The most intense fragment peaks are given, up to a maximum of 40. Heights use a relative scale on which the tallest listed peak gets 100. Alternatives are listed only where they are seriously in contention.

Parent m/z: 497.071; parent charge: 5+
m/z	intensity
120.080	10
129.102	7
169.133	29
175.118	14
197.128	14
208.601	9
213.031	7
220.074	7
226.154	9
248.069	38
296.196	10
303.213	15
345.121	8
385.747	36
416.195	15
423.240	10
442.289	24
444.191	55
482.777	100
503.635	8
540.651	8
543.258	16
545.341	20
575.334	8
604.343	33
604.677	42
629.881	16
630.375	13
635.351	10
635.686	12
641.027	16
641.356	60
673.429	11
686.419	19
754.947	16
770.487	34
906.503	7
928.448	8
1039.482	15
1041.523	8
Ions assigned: y1 = 175.118, y2 = 303.213, y4 = 545.341, y5 = 673.429, y6 = 770.487, y6²⁺ = 385.747, y7²⁺ = 442.289, y10²⁺ = 629.881, y11²⁺ = 686.419, y12²⁺ = 754.947, y12³⁺ = 503.635, y14³⁺ = 575.334, y15³⁺ = 604.343, b2 = 248.069, b3 = 345.121, b4 = 444.191, b5 = 543.258, a2 = 220.074, a4 = 416.195, internal PV-CO = 169.133, internal PV = 197.128, internal PK = 226.154, internal PVV = 296.196, imm(F) = 120.080, y15³⁺ 13C = 604.677
Sequences that fit:
1. SC(cam)PVVQSSQHLFLDLPKLEKR 99%
Modifications: carbamidomethylation on C2 | Chemical formula: C110H181N31O32S | Intensity explained: 64% | Bonds covered: 15 of 20 | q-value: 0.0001 | Protein match: Methionine--tRNA ligase, cytoplasmic (MARS1, P56192) | Location: 440-460 | Taxon: Homo sapiens | Observed mass: 2480.319 Da

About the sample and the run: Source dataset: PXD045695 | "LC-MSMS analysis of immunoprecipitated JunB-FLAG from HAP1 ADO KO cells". Source organism: Homo sapiens. Sample details: strain: HAP1; material: cells; genotype: ADO knockout, transfected with JUNB-FLAG plasmid; health: chronic myelogenous leukemia derived cell line; treatment: non-targeting control siRNA; dose: 25 nM siRNA; medium: IMDM; extract: JUNB-FLAG immunoprecipitation (Flag-Trap), Arg-C digest. Recorded with HCD fragmentation (instrument: Orbitrap Eclipse).